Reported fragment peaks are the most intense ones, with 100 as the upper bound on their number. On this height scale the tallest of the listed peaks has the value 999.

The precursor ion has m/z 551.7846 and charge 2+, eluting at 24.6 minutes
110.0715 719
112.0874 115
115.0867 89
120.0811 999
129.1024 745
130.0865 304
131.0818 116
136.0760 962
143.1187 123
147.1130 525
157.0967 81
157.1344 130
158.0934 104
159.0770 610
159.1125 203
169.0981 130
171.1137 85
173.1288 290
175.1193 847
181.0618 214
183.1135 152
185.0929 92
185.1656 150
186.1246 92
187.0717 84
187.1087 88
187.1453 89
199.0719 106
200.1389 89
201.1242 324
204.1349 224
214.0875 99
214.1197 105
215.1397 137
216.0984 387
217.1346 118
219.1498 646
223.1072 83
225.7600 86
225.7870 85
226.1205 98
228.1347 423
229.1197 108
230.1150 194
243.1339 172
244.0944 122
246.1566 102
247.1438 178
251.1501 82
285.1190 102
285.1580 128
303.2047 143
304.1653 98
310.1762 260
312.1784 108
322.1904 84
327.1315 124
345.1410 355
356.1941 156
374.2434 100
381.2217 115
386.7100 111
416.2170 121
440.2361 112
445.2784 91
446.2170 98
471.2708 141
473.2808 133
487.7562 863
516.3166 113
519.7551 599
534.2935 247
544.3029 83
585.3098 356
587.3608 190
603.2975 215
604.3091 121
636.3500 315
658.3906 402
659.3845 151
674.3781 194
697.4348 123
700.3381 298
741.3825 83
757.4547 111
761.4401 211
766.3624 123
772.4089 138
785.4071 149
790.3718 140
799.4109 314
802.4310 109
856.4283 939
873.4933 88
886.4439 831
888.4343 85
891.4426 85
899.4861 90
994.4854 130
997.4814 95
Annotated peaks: 175.1193 (y1) | 246.1566 (y2) | 471.2708 (y4) | 585.3098 (y5) | 700.3381 (y6) | 799.4109 (y7) | 856.4283 (y8) | 247.1438 (b2) | 304.1653 (b3) | 158.0934 (y1-NH3) | 219.1498 (a2) | 327.1315 (internal-DNP) | 112.0874 (imm(R-NH3)) | 120.0811 (imm(F))
Peptide: FVGVDNPQAR - 99%
Modified residues: none | Molecular formula: C48H75N15O15 | Calculated monoisotopic mass: 1101.5567 Da | Share of listed intensity explained: 23% | Cleavages seen: 7 of 9 | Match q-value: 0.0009

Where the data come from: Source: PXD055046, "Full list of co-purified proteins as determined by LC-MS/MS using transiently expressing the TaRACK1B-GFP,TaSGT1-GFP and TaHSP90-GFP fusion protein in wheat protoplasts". Sample from Triticum aestivum. GFP-tagged wheat proteins TaRACK1B, TaSGT1 and TaHSP90 were transiently expressed in wheat protoplasts and immunoprecipitated to identify their co-purifying interacting proteins by LC-MS/MS. Each run holds the pull-down of one bait protein. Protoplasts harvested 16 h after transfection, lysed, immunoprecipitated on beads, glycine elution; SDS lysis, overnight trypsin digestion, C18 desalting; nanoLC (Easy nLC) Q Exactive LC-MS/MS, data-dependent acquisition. Recorded for this sample: material: protoplasts; genotype: transient expression of TaSGT1-GFP; treatment: bait TaSGT1-GFP; time: 16 h after transfection; extract: immunoprecipitation eluate. For digestion, trypsin was used. Acquired with HCD fragmentation.